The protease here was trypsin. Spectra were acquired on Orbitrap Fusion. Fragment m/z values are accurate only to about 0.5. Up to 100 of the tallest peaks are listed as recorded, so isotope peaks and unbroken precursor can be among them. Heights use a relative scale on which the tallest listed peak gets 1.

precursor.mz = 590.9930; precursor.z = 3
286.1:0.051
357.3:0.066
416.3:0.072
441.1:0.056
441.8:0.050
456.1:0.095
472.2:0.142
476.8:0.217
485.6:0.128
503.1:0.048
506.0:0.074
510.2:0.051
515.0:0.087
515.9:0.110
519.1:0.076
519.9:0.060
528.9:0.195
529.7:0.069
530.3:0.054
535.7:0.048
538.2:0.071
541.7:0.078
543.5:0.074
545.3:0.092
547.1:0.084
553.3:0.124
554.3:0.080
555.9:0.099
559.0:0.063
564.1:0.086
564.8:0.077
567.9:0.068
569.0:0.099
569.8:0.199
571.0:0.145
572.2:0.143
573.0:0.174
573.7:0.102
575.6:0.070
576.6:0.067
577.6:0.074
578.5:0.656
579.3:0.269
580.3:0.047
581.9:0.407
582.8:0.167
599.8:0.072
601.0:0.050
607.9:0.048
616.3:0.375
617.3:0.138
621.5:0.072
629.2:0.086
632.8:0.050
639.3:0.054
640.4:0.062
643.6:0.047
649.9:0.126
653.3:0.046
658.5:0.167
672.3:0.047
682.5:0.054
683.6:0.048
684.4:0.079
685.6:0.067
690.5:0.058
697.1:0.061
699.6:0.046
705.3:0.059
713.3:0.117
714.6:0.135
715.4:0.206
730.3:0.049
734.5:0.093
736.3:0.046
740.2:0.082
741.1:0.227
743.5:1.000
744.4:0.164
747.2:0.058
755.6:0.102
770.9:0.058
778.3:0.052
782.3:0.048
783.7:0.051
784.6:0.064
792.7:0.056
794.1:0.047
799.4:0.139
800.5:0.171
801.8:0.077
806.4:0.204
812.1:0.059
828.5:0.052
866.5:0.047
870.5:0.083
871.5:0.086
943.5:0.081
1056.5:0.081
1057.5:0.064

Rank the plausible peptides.
DGLGLKPDM[Oxidation]LVSLTAPK - 99%

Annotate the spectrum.
416.3: y4; 616.3: y6; 715.4: y7; 658.5: y12^2; 743.5: y14^2; 286.1: b3; 456.1: b5; 943.5: b9; 472.2: b9^2; 1056.5: b10; 528.9: b10^2; 578.5: b11^2; 755.6: b15-H2O^2; 617.3: y6 iso1; 1057.5: b10 iso1